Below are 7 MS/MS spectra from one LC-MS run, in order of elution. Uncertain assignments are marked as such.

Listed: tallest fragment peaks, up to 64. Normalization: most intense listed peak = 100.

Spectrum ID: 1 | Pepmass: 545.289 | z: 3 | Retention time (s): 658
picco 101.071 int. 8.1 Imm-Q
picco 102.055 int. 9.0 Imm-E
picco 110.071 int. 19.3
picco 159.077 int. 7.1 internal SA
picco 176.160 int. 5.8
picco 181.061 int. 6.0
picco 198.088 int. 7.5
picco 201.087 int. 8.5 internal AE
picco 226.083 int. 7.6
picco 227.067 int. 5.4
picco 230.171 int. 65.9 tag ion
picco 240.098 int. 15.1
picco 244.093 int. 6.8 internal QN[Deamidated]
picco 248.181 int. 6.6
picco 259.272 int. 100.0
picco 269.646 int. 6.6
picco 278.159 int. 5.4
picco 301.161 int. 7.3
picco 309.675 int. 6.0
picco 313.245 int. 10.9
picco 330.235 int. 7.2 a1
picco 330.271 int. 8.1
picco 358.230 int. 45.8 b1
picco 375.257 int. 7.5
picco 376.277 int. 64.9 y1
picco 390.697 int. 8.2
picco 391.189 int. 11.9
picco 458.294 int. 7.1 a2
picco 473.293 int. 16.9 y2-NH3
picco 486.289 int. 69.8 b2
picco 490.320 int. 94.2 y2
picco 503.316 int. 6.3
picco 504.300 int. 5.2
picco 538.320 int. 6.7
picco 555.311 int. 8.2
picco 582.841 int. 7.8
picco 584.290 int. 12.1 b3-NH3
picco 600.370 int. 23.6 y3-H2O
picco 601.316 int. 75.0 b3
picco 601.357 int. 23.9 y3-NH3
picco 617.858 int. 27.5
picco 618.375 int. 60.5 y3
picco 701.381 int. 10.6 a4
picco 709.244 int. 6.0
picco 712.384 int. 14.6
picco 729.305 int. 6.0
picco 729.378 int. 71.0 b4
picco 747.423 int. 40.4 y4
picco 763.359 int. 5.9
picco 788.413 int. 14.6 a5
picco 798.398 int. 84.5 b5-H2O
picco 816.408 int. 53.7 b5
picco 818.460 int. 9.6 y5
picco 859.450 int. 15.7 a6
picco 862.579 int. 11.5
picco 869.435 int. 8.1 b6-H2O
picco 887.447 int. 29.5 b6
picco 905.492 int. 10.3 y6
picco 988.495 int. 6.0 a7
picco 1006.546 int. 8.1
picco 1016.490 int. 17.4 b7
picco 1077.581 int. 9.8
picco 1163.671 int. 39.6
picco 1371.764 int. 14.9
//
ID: [TMT6plex]-QQN[Deamidated]QSAEQNK[TMT6plex] (confident)

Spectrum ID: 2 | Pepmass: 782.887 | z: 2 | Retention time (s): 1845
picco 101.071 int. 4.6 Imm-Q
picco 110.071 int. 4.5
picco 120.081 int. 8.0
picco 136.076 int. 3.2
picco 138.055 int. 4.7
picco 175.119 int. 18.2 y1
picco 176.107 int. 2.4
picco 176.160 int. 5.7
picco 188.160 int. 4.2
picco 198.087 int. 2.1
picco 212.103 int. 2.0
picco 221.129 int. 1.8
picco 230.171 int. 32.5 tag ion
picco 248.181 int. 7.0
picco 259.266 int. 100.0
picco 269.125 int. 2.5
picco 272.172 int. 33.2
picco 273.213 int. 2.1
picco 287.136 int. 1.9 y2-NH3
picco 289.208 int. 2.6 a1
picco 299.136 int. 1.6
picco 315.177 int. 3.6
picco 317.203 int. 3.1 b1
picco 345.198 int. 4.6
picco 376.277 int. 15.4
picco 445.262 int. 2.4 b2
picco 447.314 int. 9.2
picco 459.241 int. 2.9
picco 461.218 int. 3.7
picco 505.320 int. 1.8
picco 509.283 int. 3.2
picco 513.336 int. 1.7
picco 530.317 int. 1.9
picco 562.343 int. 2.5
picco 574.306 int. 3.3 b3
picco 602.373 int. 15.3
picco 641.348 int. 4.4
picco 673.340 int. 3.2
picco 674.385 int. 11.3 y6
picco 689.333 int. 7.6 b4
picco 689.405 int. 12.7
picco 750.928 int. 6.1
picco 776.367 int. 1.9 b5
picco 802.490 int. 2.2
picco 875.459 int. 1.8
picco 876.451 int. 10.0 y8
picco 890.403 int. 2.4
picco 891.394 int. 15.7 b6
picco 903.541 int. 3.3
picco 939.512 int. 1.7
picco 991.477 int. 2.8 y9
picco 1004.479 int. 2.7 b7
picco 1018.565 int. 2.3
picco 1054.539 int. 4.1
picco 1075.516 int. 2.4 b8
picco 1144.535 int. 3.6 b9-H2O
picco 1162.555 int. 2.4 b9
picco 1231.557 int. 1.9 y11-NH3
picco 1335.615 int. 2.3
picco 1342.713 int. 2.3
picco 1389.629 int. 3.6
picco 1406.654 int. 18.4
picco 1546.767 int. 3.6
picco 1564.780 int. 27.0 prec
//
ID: [TMT6plex]-SQEDSN[Deamidated]LASVER (confident)

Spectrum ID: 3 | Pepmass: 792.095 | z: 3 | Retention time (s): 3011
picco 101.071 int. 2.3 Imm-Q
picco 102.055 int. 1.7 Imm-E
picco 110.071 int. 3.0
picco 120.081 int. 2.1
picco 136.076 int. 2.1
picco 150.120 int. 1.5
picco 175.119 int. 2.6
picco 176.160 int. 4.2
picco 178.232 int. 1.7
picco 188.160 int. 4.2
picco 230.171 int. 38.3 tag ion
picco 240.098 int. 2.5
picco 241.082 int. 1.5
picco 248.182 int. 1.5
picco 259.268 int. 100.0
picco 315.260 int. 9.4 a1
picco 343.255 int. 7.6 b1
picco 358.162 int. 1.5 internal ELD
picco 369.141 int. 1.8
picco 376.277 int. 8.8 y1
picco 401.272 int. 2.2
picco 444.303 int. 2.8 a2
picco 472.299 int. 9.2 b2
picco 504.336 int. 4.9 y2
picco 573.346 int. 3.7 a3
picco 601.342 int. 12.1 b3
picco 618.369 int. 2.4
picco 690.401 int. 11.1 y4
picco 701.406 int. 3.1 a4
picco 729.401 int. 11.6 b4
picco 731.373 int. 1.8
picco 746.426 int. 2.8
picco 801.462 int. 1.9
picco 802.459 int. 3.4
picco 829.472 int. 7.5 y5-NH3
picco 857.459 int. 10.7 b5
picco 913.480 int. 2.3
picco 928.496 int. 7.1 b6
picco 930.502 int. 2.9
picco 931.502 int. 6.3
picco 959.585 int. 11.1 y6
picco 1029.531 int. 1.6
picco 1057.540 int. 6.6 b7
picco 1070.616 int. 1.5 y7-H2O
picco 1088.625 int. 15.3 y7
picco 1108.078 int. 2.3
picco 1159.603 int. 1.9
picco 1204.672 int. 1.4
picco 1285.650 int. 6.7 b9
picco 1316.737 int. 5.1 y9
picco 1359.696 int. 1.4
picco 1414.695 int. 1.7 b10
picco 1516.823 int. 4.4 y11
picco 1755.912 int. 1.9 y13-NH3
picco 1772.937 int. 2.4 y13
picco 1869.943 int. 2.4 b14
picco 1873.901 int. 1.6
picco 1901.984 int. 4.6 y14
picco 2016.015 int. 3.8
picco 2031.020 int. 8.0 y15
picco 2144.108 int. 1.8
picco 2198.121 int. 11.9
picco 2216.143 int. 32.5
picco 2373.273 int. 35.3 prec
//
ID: [TMT6plex]-IEEQQAELDEIRGEQK[TMT6plex] isolated at M+1 (confident)

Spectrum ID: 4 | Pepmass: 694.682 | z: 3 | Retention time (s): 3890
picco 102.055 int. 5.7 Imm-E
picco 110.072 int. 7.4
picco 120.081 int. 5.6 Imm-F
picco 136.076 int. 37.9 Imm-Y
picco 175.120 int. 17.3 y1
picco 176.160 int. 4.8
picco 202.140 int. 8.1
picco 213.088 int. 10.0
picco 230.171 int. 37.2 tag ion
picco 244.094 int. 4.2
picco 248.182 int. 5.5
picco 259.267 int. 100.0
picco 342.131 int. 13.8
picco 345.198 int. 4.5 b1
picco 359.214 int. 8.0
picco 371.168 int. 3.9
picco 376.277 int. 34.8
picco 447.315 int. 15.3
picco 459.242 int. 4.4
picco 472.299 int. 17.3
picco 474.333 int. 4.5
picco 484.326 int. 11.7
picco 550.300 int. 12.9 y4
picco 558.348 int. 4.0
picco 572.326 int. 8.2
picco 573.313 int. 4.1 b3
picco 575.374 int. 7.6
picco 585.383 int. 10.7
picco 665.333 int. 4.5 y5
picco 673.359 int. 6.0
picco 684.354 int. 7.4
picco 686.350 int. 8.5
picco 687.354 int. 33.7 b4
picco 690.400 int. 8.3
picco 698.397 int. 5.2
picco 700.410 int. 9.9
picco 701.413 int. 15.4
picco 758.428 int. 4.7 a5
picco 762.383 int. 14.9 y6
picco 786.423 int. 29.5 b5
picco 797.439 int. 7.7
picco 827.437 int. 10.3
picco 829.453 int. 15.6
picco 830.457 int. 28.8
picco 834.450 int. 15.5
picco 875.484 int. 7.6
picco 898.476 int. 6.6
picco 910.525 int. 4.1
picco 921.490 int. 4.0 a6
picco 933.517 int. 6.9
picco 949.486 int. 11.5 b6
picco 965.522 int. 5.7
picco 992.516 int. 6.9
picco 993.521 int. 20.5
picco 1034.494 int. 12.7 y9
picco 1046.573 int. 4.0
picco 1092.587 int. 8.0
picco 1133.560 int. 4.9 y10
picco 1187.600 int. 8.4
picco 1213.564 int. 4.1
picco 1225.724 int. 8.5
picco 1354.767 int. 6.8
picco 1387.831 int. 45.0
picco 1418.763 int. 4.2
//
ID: [TMT6plex]-N[Deamidated]IDNVYVSANPDFVER (fairly confident) or [TMT6plex]-NIDN[Deamidated]VYVSANPDFVER (doubtful)

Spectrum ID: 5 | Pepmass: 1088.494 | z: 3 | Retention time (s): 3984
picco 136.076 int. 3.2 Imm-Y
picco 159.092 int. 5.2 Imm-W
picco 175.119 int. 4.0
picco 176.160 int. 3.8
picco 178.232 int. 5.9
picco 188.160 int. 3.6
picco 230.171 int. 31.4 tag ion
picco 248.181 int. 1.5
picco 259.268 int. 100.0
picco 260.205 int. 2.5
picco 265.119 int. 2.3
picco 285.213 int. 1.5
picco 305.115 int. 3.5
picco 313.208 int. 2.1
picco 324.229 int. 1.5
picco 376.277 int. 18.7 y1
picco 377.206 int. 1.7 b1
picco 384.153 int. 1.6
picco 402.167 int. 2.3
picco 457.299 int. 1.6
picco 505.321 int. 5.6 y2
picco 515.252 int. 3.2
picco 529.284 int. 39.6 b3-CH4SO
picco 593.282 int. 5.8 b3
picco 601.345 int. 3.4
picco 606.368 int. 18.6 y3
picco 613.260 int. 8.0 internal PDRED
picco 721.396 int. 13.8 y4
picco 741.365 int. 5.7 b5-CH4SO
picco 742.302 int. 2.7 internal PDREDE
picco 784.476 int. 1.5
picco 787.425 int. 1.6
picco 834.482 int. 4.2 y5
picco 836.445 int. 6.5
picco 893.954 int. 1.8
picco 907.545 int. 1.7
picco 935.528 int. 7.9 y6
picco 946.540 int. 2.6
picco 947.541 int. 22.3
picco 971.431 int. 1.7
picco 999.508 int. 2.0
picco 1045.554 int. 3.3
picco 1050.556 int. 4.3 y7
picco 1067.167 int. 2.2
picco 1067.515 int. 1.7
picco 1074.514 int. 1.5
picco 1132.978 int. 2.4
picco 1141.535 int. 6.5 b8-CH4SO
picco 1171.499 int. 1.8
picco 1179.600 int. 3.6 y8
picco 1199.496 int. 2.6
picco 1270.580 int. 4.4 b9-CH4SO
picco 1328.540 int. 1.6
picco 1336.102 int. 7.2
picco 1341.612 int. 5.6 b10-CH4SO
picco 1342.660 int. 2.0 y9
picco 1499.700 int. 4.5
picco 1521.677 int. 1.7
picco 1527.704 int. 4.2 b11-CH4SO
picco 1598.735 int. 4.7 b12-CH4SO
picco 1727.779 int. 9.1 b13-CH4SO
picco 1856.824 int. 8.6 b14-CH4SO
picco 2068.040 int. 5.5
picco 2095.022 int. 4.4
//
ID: [TMT6plex]-M[Oxidation]TDPDREDEAWAEEYEDTIDTEK[TMT6plex] isolated at M+1 (confident)

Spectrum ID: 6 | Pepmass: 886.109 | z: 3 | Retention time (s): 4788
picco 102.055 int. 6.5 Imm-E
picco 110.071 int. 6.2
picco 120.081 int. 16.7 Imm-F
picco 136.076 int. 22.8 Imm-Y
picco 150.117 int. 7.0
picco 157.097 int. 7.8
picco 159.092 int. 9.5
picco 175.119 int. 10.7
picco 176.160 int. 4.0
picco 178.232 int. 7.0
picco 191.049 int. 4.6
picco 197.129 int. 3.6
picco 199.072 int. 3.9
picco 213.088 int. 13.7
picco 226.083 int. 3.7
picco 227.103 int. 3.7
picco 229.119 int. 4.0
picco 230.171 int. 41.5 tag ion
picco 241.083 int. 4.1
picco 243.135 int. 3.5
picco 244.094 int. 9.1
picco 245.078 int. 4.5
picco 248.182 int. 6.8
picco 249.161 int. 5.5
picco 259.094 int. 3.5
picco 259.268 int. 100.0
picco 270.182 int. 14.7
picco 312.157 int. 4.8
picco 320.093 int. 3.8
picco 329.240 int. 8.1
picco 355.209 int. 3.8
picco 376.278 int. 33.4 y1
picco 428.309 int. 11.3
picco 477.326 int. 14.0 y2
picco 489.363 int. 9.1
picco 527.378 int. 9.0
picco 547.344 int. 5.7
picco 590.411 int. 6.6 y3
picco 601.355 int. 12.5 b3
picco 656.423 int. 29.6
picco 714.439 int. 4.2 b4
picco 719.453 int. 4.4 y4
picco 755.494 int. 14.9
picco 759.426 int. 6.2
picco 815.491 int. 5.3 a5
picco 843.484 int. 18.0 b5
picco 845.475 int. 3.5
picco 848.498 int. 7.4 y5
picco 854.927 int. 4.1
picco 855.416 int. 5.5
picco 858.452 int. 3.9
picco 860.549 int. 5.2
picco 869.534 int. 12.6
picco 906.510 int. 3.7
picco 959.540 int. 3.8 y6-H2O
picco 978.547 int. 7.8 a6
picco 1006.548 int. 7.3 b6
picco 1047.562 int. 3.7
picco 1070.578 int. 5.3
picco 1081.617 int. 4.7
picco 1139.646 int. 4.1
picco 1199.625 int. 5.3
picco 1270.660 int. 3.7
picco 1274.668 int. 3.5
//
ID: K[TMT6plex]NELEYFESM[Oxidation]YEEEITK[TMT6plex] (fairly confident) or [TMT6plex]-KNELEYFESM[Oxidation]YEEEITK[TMT6plex] (doubtful)

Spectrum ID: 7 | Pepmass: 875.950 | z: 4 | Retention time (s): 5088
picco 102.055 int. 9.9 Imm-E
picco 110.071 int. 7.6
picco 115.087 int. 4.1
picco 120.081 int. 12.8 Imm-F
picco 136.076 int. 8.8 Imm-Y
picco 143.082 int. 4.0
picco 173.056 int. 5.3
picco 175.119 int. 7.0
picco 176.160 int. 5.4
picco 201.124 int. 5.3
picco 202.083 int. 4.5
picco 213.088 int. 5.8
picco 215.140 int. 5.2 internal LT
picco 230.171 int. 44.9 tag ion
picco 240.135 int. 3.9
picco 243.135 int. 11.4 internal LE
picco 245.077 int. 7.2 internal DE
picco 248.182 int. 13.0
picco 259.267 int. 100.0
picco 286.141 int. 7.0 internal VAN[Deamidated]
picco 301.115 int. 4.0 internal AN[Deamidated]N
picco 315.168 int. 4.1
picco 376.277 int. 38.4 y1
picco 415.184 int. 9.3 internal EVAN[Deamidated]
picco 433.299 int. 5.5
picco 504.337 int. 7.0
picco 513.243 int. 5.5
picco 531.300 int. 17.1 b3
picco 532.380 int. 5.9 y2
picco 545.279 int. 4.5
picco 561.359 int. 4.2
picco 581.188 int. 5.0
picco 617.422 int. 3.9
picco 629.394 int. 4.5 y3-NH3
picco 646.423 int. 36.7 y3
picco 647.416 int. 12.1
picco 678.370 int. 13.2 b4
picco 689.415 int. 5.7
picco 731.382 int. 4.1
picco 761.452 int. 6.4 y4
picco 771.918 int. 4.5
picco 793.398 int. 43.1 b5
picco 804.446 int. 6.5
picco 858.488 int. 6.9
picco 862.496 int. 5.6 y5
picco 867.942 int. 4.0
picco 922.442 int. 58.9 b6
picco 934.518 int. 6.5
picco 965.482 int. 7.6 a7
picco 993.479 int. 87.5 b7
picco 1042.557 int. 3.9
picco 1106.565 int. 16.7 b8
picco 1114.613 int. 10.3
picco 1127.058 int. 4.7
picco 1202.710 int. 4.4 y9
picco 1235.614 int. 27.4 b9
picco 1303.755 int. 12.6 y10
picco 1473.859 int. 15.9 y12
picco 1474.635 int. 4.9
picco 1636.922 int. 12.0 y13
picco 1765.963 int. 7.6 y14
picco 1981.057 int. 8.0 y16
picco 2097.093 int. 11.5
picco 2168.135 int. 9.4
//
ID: [TMT6plex]-VSDFDEALEVAN[Deamidated]NTEYGLTGAVITN[Deamidated]NRK[TMT6plex] (tentative) or [TMT6plex]-VSDFDEALEVANN[Deamidated]TEYGLTGAVITN[Deamidated]NRK[TMT6plex] (doubtful) or [TMT6plex]-VSDFDEALEVANNTEYGLTGAVITN[Deamidated]NRK[TMT6plex] isolated at M+1 (doubtful)

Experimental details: Sample from Bacillus subtilis PY79. Conditions of this sample: strain: PY79; material: mature spores; extract: high pH reversed-phase peptide fraction; fraction: 1. Protease: trypsin. Instrument used: Orbitrap Fusion.